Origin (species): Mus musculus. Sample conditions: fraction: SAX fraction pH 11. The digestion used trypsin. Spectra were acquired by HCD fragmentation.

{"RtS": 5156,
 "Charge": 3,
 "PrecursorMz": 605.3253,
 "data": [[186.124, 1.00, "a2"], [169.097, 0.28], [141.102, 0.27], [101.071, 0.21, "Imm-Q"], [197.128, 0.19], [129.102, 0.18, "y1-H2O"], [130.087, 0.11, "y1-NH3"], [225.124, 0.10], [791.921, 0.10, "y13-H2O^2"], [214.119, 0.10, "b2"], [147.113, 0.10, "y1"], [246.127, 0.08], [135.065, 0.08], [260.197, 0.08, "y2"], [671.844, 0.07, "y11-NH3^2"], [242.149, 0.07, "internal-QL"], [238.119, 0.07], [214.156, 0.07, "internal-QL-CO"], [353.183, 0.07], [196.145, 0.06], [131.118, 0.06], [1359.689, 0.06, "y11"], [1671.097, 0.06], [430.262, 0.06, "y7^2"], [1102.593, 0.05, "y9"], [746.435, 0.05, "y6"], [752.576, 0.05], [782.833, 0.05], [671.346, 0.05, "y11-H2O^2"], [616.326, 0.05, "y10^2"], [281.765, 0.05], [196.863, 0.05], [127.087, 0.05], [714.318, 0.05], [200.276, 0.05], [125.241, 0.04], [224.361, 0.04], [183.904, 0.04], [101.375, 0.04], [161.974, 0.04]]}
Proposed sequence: NVQLQENEIRGLC(+57.02)LK
Estimated confidence: 0.99
Modifications: carbamidomethylation on C13; Elemental formula: C76H132N24O25S; Calculated monoisotopic mass: 1812.9516 Da; Precursor error: +1.4 ppm; Matched intensity: 56%; Protein: Serine/threonine-protein phosphatase PP1-gamma catalytic subunit (Ppp1cc, P63087); Location: 27-41; Species: Mus musculus; Measured neutral mass: 1812.954 Da